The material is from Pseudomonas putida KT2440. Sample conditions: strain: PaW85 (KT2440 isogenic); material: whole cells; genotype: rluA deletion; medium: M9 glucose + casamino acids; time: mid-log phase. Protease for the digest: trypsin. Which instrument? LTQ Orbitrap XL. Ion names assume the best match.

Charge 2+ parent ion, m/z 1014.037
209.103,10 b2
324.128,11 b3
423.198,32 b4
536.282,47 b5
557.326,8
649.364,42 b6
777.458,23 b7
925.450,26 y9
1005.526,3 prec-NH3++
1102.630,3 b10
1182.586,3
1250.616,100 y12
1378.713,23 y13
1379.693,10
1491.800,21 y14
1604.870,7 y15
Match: HADVILKPLDGMGGTSIFR - 0.90
Modifications: none
Formula: C90H147N25O26S
Explained intensity: 94%
From protein: Glutathione synthetase (gshB, Q88D35)
Residues: 155-173
Species: Pseudomonas putida
Measured neutral mass: 2026.059 Da
Residues the ladder does not order: H1-A2, P8-D10, G11-R19